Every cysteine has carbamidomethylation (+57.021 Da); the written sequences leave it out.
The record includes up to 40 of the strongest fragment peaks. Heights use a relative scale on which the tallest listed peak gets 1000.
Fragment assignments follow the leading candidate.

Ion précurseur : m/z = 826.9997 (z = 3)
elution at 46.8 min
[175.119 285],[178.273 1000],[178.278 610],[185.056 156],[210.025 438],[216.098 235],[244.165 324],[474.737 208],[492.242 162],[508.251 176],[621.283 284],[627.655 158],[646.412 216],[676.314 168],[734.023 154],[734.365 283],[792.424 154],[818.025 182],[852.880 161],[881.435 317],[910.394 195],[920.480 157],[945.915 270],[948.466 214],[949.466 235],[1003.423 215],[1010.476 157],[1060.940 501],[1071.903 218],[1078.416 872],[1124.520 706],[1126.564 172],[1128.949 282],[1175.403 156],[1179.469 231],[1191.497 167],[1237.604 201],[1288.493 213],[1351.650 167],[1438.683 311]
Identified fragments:
676.314 → y6
1078.416 → y10
1191.497 → y11
852.880 → y15(2+)
910.394 → y16(2+)
945.915 → y17(2+)
1003.423 → y18(2+)
1060.940 → y19(2+)
1175.403 → b10
1288.493 → b11
Sequences that fit:
1. DDQDDADERDLLGDDDGDDLEK | 90%
Chemical formula: C96H147N27O50; Matched intensity: 26%; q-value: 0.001; Source protein: DNA replication licensing factor MCM3 (MCM3, P24279); Residues: 58-79; Organism: Saccharomyces cerevisiae; Termini: one end was not made by the enzyme; Residues whose order the peaks leave open: D1-Q3, E8-D10, G13-D16, G17-K22

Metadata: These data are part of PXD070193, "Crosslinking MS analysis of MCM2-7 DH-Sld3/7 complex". Material from Saccharomyces cerevisiae was analysed. Sample details: run type: fraction series; material: purified MCM2-7 double hexamer-Sld3/Sld7 protein complex; treatment: BS3 crosslinking; dose: 5 mM BS3; extract: tryptic peptides, size exclusion enriched crosslinked peptides; fraction: SEC fraction 8. The peptides come from proteins digested with trypsin. The instrument used was Orbitrap Fusion Lumos.